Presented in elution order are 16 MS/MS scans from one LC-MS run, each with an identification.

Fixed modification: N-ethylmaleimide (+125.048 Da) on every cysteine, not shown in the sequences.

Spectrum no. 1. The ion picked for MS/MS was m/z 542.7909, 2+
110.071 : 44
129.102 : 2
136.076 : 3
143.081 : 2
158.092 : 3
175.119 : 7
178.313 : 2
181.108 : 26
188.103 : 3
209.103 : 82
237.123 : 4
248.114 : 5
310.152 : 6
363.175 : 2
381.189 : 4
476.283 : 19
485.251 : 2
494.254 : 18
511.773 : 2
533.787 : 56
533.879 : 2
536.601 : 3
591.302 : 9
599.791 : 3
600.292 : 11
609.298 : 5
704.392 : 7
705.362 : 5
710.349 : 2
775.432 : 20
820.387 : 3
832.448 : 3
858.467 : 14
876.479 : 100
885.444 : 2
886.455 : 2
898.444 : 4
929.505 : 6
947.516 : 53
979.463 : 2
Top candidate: HATALDTLSR
Confidence in the match: 0.99
Also possible: none in contention
Molecular formula: C45H77N15O16
Order not shown by the fragments: L5-D6, L8-S9
Annotation: y8 at 876.48; b2 at 209.10; prec-H2O²⁺ at 533.79; y9 at 947.52; imm H at 110.07; a2 at 181.11; y7 at 775.43; y4 at 476.28; y8-H2O at 858.47; y6 at 704.39; y1 at 175.12; y9-H2O at 929.51; b3 at 310.15; b6 at 609.30; b4 at 381.19; y1-NH3 at 158.09; b7 at 710.35; b4-H2O at 363.18

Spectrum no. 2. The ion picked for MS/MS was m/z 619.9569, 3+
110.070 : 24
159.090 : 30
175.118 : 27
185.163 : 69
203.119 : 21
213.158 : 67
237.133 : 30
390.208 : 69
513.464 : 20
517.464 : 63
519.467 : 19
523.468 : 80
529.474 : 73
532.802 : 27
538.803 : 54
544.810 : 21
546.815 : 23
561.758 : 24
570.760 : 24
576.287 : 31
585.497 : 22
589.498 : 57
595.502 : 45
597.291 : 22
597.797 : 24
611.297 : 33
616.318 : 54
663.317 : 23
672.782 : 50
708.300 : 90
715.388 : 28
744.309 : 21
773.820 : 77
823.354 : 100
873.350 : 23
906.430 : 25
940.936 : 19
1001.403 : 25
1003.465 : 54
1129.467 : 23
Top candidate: VLVMASQQQEHEMGDR
Confidence in the match: 0.99
Also possible: none in contention
Molecular formula: C75H124N24O27S2
Order not shown by the fragments: V1-L2, S6-Q7, H11-D15
Annotation: y14²⁺ at 823.35; y12²⁺ at 708.30; y13²⁺ at 773.82; a2 at 185.16; b2 at 213.16; y11²⁺ at 672.78; y1 at 175.12; y8 at 1001.40; imm H at 110.07; y7 at 873.35; y9 at 1129.47; y6 at 744.31
Probably mixed in: RQPYAVAENAGHQTSAESWGTGR [z=4] - y4 at 390.21; y5 at 576.29; b5 at 616.32; y6 at 663.32; b6 at 715.39

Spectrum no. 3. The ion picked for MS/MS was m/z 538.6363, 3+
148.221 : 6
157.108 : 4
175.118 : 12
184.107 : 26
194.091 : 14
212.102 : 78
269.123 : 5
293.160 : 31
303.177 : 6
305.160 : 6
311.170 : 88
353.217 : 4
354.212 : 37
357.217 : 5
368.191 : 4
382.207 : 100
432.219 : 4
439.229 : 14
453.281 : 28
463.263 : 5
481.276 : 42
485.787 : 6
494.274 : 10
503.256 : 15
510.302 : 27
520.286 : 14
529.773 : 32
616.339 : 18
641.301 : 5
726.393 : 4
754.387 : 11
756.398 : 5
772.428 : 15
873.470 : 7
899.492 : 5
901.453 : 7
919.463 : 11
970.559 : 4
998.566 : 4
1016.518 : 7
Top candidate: RKVDELTGVIAEQR
Confidence in the match: 0.90
Also possible: none in contention
Molecular formula: C68H120N22O23
From protein: 60S ribosomal protein L36 (FGENESH: predicted gene_11.77, A0A061B474)
Location: 85-98
Organism: Rhodotorula toruloides
Order not shown by the fragments: R1-L6
Annotation: y5 at 616.34; y7 at 772.43; y4 at 503.26; y1 at 175.12; y8 at 873.47; y2 at 303.18; b8 at 899.49; a9 at 970.56; y3 at 432.22; y1-H2O at 157.11; b9 at 998.57

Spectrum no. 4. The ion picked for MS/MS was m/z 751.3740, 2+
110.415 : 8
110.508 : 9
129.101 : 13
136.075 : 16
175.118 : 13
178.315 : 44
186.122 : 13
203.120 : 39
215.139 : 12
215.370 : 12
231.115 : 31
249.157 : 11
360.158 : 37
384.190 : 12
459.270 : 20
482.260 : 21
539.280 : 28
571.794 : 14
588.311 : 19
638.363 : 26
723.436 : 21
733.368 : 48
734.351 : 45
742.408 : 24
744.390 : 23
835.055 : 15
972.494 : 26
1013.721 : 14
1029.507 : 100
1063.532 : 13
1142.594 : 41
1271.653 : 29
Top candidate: MVELGGGNGVEGVQR
Confidence in the match: 0.99
Also possible: none in contention
Molecular formula: C61H104N20O22S
Order not shown by the fragments: M1-V2, G6-N8, G9-V10, G12-Q14
Annotation: y11 at 1029.51; y12 at 1142.59; a2 at 203.12; b3 at 360.16; b2 at 231.12; y13 at 1271.65; y10 at 972.49; y7 at 744.39; y4 at 459.27; y5 at 588.31; y12²⁺ at 571.79; y1 at 175.12

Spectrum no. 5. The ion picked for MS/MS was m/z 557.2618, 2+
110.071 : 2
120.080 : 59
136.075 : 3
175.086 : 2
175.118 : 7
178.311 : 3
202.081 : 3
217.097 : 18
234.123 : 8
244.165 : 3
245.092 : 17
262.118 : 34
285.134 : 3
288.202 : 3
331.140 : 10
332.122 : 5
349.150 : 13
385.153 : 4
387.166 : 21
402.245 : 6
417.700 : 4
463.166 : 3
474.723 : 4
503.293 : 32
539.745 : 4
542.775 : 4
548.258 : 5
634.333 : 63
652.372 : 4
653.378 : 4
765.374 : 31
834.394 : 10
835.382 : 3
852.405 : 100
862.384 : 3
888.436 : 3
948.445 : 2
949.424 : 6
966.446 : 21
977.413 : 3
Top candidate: FNSMMTNLR
Confidence in the match: 0.99
Also possible: none in contention
Molecular formula: C46H76N14O14S2
Order not shown by the fragments: none
Annotation: y7 at 852.41; y5 at 634.33; imm F at 120.08; b2 at 262.12; y4 at 503.29; y6 at 765.37; y8 at 966.45; b2-NH3 at 245.09; b3 at 349.15; b3-H2O at 331.14; y7-H2O at 834.39; a2 at 234.12; y1 at 175.12; y8-NH3 at 949.42; y3 at 402.25; prec-H2O²⁺ at 548.26; b3-NH3 at 332.12; y8-H2O²⁺ at 474.72; y7-H2O²⁺ at 417.70; y2 at 288.20; y7-NH3 at 835.38; int(NS) at 202.08; b4-NH3 at 463.17; y8-H2O at 948.45

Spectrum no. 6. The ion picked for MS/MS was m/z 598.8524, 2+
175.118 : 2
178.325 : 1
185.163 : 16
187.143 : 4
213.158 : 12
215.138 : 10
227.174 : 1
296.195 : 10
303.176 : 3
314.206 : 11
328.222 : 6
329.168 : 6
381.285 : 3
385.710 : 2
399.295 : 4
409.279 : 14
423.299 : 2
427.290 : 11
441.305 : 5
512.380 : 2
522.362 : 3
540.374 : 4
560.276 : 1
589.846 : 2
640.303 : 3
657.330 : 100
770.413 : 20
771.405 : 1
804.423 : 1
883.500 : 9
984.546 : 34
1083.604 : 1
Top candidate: LVTLIPQEQR
Confidence in the match: 0.99
Also possible: none in contention
Molecular formula: C53H93N15O16
Order not shown by the fragments: Q7-E8
Annotation: y5 at 657.33; y8 at 984.55; y6 at 770.41; a2 at 185.16; b4-H2O at 409.28; b2 at 213.16; b4 at 427.29; b3 at 314.21; int(TL) at 215.14; b3-H2O at 296.20; y7 at 883.50; int(TLI) at 328.22; y5²⁺ at 329.17; int(TL-CO) at 187.14; a4 at 399.30; b5 at 540.37; b5-H2O at 522.36; y2 at 303.18; y5-NH3 at 640.30; prec-H2O²⁺ at 589.85; a5 at 512.38; y6²⁺ at 385.71; y1 at 175.12; y9 at 1083.60; int(LI) at 227.17; y4 at 560.28

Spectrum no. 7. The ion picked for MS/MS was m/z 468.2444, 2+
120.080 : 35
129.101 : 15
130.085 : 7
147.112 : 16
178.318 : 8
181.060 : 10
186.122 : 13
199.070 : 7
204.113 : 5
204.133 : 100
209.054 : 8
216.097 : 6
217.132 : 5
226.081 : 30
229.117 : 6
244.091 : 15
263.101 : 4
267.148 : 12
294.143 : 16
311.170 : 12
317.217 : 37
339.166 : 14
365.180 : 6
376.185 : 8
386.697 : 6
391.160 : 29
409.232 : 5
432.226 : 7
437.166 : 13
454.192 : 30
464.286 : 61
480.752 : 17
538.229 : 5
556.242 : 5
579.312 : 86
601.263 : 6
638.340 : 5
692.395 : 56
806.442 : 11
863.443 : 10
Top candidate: ENLDFLGK
Confidence in the match: 0.99
Also possible: none in contention
Molecular formula: C42H66N10O14
Order not shown by the fragments: none
Annotation: y2 at 204.13; y5 at 579.31; y4 at 464.29; y6 at 692.40; y3 at 317.22; imm F at 120.08; b4-H2O at 454.19; b2-H2O at 226.08; y1 at 147.11; b2 at 244.09; y1-H2O at 129.10; b3-H2O at 339.17; y2-H2O at 186.12; y7 at 806.44; int(LDF) at 376.19; y1-NH3 at 130.09; int(LD) at 229.12; b5-H2O at 601.26; a2 at 216.10; int(DF) at 263.10

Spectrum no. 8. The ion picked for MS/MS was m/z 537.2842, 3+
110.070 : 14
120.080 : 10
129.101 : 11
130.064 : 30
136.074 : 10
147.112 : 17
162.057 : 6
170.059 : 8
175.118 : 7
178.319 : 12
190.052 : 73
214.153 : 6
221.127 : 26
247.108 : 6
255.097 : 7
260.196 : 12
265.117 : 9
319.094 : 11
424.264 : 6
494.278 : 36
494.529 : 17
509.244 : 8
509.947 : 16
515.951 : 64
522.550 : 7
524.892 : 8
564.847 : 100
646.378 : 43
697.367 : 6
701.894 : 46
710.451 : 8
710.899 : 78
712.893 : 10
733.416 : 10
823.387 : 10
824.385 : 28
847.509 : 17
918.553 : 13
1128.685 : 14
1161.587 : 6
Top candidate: (+42.01)-M(+15.99)EYPLAHSHLLLK
Confidence in the match: 0.99
Also possible: none in contention
Molecular formula: C74H116N18O20S
Order not shown by the fragments: P4-L5, S8-L11
Annotation: y10²⁺ at 564.85; y12²⁺ at 710.90; b1 at 190.05; prec-CH4SO³⁺ at 515.95; y12-H2O²⁺ at 701.89; y11²⁺ at 646.38; y1 at 147.11; y7 at 847.51; imm H at 110.07; y10 at 1128.69; y8 at 918.55; y2 at 260.20; y1-H2O at 129.10; b2 at 319.09; imm Y at 136.07; y6 at 710.45; b2-CH4SO at 255.10; y7²⁺ at 424.26; a1 at 162.06

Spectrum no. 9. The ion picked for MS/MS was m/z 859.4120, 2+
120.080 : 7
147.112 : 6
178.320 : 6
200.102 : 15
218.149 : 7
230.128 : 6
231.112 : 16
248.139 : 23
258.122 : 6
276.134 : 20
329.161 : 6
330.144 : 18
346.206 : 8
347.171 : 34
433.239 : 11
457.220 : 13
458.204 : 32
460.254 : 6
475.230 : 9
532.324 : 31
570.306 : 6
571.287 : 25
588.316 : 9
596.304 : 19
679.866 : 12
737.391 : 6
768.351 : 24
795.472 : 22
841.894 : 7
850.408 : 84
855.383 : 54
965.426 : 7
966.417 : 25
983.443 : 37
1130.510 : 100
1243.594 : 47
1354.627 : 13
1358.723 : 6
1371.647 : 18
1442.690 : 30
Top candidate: QFAQLFQSGDYSGAAK
Confidence in the match: 0.99
Also possible: none in contention
Molecular formula: C77H112N20O25
Order not shown by the fragments: Q1-F2, G9-D10, G13-A14
Annotation: y11 at 1130.51; prec-H2O²⁺ at 850.41; y9 at 855.38; y12 at 1243.59; y10 at 983.44; b3 at 347.17; b4-NH3 at 458.20; y14 at 1442.69; b5-NH3 at 571.29; y10-NH3 at 966.42; y8 at 768.35; a2 at 248.14; b2 at 276.13; y6 at 596.30; b3-NH3 at 330.14; y13 at 1371.65; int(AQ) at 200.10; b4-H2O at 457.22; y5 at 433.24; b5 at 588.32; b4 at 475.23; y4 at 346.21; imm F at 120.08; y10-H2O at 965.43; y2 at 218.15; b2-H2O at 258.12; int(FAQL) at 460.25; b5-H2O at 570.31; y1 at 147.11; b3-H2O at 329.16

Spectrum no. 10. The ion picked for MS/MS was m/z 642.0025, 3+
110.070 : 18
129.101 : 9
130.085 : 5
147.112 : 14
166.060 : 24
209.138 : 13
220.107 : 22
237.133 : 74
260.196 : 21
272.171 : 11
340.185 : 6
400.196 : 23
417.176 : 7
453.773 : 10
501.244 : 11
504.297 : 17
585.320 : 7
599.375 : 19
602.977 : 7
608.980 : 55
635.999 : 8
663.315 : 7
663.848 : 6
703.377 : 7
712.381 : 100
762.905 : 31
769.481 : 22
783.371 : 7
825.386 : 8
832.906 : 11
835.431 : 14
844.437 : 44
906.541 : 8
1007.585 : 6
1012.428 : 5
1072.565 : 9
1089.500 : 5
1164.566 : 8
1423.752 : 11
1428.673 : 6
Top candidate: VHYTPGFDTHGLPLELK
Confidence in the match: 0.99
Also possible: none in contention
Molecular formula: C90H134N22O25
Order not shown by the fragments: G6-D8, G11-L12, P13-E15
Annotation: y13²⁺ at 712.38; b2 at 237.13; y16³⁺ at 608.98; y15²⁺ at 844.44; y14²⁺ at 762.91; b3 at 400.20; y7 at 769.48; y2 at 260.20; y5 at 599.38; imm H at 110.07; y9²⁺ at 504.30; y1 at 147.11; y15-H2O²⁺ at 835.43; a2 at 209.14; b15²⁺ at 832.91; b4 at 501.24; y13 at 1423.75; y8²⁺ at 453.77; y1-H2O at 129.10; prec-H2O³⁺ at 636.00; y8 at 906.54; int(PGFD) at 417.18; y13-H2O²⁺ at 703.38; b12²⁺ at 663.32; y12²⁺ at 663.85; int(PLE) at 340.19; y9 at 1007.59; y1-NH3 at 130.09

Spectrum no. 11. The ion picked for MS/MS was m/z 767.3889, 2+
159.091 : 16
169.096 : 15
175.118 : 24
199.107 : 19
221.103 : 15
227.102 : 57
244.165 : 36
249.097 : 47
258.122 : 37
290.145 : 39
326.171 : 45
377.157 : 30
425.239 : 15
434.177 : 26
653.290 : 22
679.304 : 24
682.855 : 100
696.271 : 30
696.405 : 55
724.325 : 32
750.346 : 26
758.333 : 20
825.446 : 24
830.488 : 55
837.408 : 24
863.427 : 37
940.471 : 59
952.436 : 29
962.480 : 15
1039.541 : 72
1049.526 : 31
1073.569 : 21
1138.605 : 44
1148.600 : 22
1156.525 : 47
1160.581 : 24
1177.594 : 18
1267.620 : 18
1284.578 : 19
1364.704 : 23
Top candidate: WAVQSVLAGAEQM(+15.99)K
Confidence in the match: 0.99
Also possible: none in contention
Molecular formula: C67H108N18O21S
Order not shown by the fragments: W1-A2, S5-V6, G9-K14
Annotation: y8 at 863.43; b2 at 258.12; y10 at 1049.53; y7 at 750.35; y6 at 679.30; y11 at 1177.59; imm W at 159.09

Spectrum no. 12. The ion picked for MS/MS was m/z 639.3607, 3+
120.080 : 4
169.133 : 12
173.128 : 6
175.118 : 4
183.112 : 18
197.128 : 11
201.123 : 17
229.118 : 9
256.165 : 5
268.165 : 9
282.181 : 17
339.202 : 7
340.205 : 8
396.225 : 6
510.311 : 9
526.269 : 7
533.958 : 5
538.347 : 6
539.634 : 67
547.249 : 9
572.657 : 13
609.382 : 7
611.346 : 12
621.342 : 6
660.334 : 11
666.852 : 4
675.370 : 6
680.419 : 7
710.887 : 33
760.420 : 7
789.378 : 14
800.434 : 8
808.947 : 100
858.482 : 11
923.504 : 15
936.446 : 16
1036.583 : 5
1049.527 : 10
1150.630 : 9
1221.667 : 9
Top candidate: VTVPVAQANINEAAHLLR
Confidence in the match: 0.99
Also possible: none in contention
Molecular formula: C84H142N26O25
From protein: Alpha/Beta hydrolase fold (FGENESH: predicted gene_17.27, A0A0K3CQP9)
Location: 84-101
Organism: Rhodotorula toruloides
Order not shown by the fragments: V1-T2, N11-E12, H15-L17
Annotation: y15²⁺ at 808.95; y15³⁺ at 539.63; y13²⁺ at 710.89; b2-H2O at 183.11; b2 at 201.12; b3-H2O at 282.18; y8 at 923.50; y16³⁺ at 572.66; int(VP-CO) at 169.13; y16²⁺ at 858.48; int(VP) at 197.13; y10 at 1150.63; y11 at 1221.67; int(PVA) at 268.17; y15-NH3²⁺ at 800.43; y14²⁺ at 760.42; y5 at 609.38; y6 at 680.42; y4 at 538.35; y12²⁺ at 675.37; y7-H2O²⁺ at 396.23; a2 at 173.13; y9 at 1036.58; y12-NH3²⁺ at 666.85; y1 at 175.12

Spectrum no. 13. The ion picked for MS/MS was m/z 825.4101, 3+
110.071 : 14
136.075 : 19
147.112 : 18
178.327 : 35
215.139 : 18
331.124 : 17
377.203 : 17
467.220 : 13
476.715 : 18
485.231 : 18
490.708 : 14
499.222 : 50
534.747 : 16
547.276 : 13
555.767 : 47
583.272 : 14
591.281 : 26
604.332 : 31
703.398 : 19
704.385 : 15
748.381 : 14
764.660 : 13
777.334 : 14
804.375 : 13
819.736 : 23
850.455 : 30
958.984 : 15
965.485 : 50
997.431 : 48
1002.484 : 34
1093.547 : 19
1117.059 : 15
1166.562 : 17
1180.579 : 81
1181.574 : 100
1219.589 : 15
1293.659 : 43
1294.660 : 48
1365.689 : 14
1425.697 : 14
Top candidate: LPHSTEM(+15.99)ANLALSQDFVNLTEK
Confidence in the match: 0.99
Also possible: none in contention
Molecular formula: C107H172N28O37S
Order not shown by the fragments: L1-N9, N18-L19, T20-E21
Annotation: b11 at 1181.57; y10 at 1180.58; y8 at 965.49; b9²⁺ at 499.22; b9 at 997.43; b12 at 1294.66; b10²⁺ at 555.77; y11 at 1293.66; y5 at 604.33; y7 at 850.46; b11²⁺ at 591.28; prec-NH3³⁺ at 819.74; y9 at 1093.55; y6 at 703.40; int(LT) at 215.14; y1 at 147.11; y3 at 377.20; int(SQD) at 331.12; imm H at 110.07; b9-NH3²⁺ at 490.71; b15-NH3²⁺ at 804.38; y9²⁺ at 547.28

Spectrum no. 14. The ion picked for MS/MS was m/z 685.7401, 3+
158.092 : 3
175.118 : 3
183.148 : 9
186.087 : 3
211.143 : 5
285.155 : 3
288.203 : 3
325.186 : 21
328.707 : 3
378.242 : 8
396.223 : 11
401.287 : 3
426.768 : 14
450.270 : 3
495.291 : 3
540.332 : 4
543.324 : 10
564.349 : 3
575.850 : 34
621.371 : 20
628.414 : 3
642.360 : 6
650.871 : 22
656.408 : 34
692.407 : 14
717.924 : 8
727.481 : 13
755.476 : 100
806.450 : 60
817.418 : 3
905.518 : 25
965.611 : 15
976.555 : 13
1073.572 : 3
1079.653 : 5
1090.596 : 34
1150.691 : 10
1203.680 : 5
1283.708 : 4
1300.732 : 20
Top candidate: RLSSVIVPINAVNAGYILR
Confidence in the match: 0.99
Also possible: none in contention
Molecular formula: C93H159N27O25
From protein: Proteophosphoglycan ppg4 (FGENESH: predicted gene_15.32, A0A0K3CR01)
Location: 95-113
Organism: Rhodotorula toruloides
Order not shown by the fragments: R1-V5
Annotation: b7 at 755.48; y7 at 806.45; b11²⁺ at 575.85; y10 at 1090.60; b6 at 656.41; y8 at 905.52; y12²⁺ at 650.87; int(PIN) at 325.19; y5 at 621.37; y12 at 1300.73; b9 at 965.61; y6 at 692.41; b8²⁺ at 426.77; a7 at 727.48; y9 at 976.56; int(PINA) at 396.22; b11 at 1150.69; b5 at 543.32; int(PI-CO) at 183.15; b7²⁺ at 378.24; b14²⁺ at 717.92; y12-NH3²⁺ at 642.36; b10 at 1079.65; int(PI) at 211.14; y11 at 1203.68; b10²⁺ at 540.33; y12-NH3 at 1283.71; y4 at 564.35; y3 at 401.29; int(PINAV) at 495.29; y10-NH3 at 1073.57; y1 at 175.12; y2 at 288.20; int(NA) at 186.09; int(NAV) at 285.16; a6 at 628.41; y1-NH3 at 158.09; b6²⁺ at 328.71

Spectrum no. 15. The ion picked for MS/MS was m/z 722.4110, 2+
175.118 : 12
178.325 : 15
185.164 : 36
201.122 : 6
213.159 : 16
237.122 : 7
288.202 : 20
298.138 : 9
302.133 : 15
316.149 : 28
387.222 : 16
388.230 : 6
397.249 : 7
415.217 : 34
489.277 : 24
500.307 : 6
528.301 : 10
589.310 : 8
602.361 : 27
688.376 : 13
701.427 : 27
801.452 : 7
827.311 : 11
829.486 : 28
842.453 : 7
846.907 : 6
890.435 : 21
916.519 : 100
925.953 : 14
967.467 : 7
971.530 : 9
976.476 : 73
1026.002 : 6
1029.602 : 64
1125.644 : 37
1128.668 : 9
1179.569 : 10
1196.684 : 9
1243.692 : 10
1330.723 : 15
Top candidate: ISDVLSQVLTNVR
Confidence in the match: 0.99
Also possible: none in contention
Molecular formula: C62H110N18O21
Order not shown by the fragments: N11-V12
Annotation: y8 at 916.52; y9 at 1029.60; int(VL-CO) at 185.16; b4 at 415.22; y7 at 829.49; b3 at 316.15; y5 at 602.36; y6 at 701.43; y4 at 489.28; a4 at 387.22; int(VL) at 213.16; int(SDV) at 302.13; y12 at 1330.72; y1 at 175.12; b5 at 528.30; y11 at 1243.69; b3-H2O at 298.14; y10 at 1128.67; b8 at 842.45; y3 at 388.23; a5 at 500.31; b2 at 201.12

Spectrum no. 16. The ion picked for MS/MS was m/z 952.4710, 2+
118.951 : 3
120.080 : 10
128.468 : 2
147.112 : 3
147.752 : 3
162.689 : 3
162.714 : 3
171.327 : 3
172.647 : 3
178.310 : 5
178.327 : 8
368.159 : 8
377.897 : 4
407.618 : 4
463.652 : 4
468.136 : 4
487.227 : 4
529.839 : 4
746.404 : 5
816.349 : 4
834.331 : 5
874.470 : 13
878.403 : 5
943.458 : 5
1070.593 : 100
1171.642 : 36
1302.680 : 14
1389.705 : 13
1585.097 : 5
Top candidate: YGFFSMTPVGATNVGSIR
Confidence in the match: 0.90
Also possible: none in contention
Molecular formula: C86H130N22O25S
Order not shown by the fragments: Y1-F3, P8-V9, G10-R18
Annotation: y11 at 1070.59; y12 at 1171.64; y13 at 1302.68; y9 at 874.47; y14 at 1389.71; imm F at 120.08; b3 at 368.16; prec-H2O²⁺ at 943.46

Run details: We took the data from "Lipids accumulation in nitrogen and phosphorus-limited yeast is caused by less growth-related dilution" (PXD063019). The study covers Yarrowia lipolytica and Rhodotorula toruloides. The sample: strain: IFO0880; material: cells; method: label-free data-dependent acquisition, Orbitrap Fusion Lumos. Enzymatic digestion was performed using trypsin. Fragmentation method: HCD.